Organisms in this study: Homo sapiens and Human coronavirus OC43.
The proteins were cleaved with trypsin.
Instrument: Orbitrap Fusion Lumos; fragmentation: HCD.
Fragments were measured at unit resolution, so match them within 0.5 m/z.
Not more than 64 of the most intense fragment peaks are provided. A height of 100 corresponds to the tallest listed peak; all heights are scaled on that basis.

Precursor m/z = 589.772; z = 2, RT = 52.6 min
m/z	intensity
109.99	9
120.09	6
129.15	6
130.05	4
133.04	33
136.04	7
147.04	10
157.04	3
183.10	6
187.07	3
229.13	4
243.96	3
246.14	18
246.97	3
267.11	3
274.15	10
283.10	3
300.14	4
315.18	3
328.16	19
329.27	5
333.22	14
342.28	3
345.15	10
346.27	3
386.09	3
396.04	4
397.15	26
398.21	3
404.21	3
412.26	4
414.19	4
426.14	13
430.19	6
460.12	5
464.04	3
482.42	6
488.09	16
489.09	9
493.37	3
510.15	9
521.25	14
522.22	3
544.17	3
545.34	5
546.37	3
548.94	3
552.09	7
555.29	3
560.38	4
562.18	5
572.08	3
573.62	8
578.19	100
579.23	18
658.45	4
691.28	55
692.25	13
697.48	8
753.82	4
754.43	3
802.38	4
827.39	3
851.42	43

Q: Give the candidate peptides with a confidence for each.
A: DVIC[Carbamidomethyl]EDDKGK - 0.98

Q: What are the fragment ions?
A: 691.28: y6, 851.42: y7, 328.16: b3, 488.09: b4, 692.25: y6 isotope, 426.14: y7++, 147.04: y1, 129.15: y1-H2O, 430.19: y4-NH3, 562.18: y5, 460.12: a4, 300.14: a3, 315.18: y3-NH3, 544.17: y5-H2O

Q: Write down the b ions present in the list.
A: b3 and b4.